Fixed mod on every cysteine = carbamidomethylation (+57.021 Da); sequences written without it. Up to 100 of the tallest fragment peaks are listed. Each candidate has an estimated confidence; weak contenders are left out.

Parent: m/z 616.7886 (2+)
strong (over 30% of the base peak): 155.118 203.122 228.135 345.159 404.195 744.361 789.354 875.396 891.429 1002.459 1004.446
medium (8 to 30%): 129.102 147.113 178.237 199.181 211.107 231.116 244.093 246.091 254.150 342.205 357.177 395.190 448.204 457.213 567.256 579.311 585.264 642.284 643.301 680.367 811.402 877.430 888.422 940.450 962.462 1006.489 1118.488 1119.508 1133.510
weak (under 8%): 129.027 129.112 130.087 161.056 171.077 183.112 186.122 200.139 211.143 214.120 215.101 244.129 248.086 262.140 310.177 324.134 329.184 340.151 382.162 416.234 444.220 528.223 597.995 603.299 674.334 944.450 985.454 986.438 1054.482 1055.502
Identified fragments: y1+ = 147.113 | y2+ = 262.140 | y4+ = 448.204 | y5+ = 585.264 | y6+ = 642.284 | y7+ = 789.354 | y8+ = 888.422 | y9+ = 1002.459 | y10+ = 1133.510 | y10++ = 567.256 | b2+ = 231.116 | b3+ = 345.159 | y1-H2O+ = 129.102 | y1-NH3+ = 130.087 | y2-H2O+ = 244.129 | a2+ = 203.122
Top candidate: VMNVFGHGEDK
Confidence: confident
Elemental formula: C53H81N15O17S | Calculated monoisotopic mass: 1231.5656 Da | Cleavages seen: 9 of 10 | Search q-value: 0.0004 | Protein: Ankyrin-1-like isoform X1 (LOC113497879, A0A7E5VYS0) | Location: 1496-1506 | Taxon: Trichoplusia ni | Order taken from the database: G8-E9

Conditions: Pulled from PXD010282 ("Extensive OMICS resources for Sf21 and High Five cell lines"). The study's record names Spodoptera frugiperda and Trichoplusia ni. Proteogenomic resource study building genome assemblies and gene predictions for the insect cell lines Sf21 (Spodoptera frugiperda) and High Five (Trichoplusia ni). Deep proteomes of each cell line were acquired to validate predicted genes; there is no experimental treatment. Experimental condition: strain: High Five; material: cells; extract: tryptic peptides, high pH reversed-phase prefractionated; method: MaxQuant Andromeda peak list, HCD FTMS. Protein digestion was performed with trypsin. The peak lists were processed by MaxQuant, which moves fragments of known charge to their 1+ m/z.